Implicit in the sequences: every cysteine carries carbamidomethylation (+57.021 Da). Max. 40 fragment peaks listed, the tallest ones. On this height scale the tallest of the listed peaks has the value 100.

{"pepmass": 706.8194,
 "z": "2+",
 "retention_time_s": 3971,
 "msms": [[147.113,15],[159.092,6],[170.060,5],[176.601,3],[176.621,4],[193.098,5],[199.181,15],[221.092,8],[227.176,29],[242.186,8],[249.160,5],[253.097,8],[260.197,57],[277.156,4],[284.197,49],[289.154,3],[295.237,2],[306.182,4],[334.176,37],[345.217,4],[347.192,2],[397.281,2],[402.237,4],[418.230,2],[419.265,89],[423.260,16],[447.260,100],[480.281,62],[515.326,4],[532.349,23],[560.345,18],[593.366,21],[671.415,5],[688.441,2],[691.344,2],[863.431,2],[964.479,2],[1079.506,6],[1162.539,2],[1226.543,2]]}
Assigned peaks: 147.113 y1 +K, 347.192 y3 +AE, 418.230 y4 +A, 691.344 y6 +CL, 863.431 y8 +TA, 964.479 y9 +T, 1079.506 y10 +D, 1226.543 y11 +M[Oxidation], 1162.539 y11-CH4SO, 159.092 imm(W)
Call: WM[Oxidation]DTTACLAAEK
How sure: 90%
Other possibilities: none
Mass error: +9.2 ppm
Taxon: Rattus norvegicus
Neutral mass: 1411.624 Da

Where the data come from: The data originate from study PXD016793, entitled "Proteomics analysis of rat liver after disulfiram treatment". The sample analysed here came from Rattus norvegicus. Sample details: strain: Sprague-Dawley; material: liver; treatment: disulfiram; dose: 100 mg/kg body weight; medium: standard diet; time: 12 weeks. The proteins underwent trypsin digestion. Acquisition: HCD on Q Exactive.